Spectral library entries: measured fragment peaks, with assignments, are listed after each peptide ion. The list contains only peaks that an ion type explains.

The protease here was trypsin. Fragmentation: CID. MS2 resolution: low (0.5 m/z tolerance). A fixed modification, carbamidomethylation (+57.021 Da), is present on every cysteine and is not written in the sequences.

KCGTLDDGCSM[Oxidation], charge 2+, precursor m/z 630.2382
253.04	80	y2+
270.91	5	b2-H2O+
289.05	13	b2+
345.99	6	b3+
412.95	16	y3+
429.05	16	b4-H2O+
447.02	20	b4+
470.00	48	y4+
470.91	13	y4+ M+1
542.11	11	b5-H2O+
560.10	85	b5+
561.09	18	b5+ M+1
566.88	29	y5-H2O+
585.00	77	y5+
585.96	27	y5+ M+1
621.03	92	parent-H2O++
675.04	83	b6+
676.01	31	b6+ M+1
681.97	12	y6-H2O+
699.92	67	y6+
701.01	25	y6+ M+1
772.08	5	b7-H2O+
790.15	69	b7+
791.09	34	b7+ M+1
812.99	39	y7+
814.09	19	y7+ M+1
847.13	27	b8+
971.02	18	y9+
971.97	14	y9+ M+1
989.07	10	b9-H2O+
1007.07	100	b9+
1008.05	59	b9+ M+1
1076.26	15	b10-H2O+
1094.08	82	b10+
1095.13	43	b10+ M+1
1113.05	5	y10-H2O+
Assignment confidence: 0.99

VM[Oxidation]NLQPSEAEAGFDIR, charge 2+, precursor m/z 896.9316
360.95	7	b3+
403.05	8	y3+
474.09	14	b4+
475.02	6	b4+ M+1
585.05	28	b5-NH3+
585.94	9	b5-NH3+ M+1
602.03	38	b5+
607.03	9	y5+
678.13	14	y6+
679.16	8	y6+ M+1
807.20	6	y7+
847.23	11	y15++
878.12	28	y8+
1098.29	6	b10-NH3+
1191.21	100	y11+
1192.19	74	y11+ M+1
1319.29	19	y12+
1320.29	11	y12+ M+1
Assignment confidence: 0.99

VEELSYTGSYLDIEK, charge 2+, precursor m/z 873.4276
357.96	17	b3+
471.14	17	b4+
504.05	32	y4+
617.05	19	y5+
721.17	49	b6+
721.98	18	b6+ M+1
759.16	35	y13++
762.05	15	y6-H2O+
780.18	36	y6+
781.03	18	y6+ M+1
822.01	23	b7+
864.28	45	parent-H2O++
924.13	89	y8+
925.27	42	y8+ M+1
1025.18	100	y9+
1026.11	73	y9+ M+1
1188.20	55	y10+
1189.15	39	y10+ M+1
1275.34	36	y11+
1388.40	19	y12+
Assignment confidence: 0.99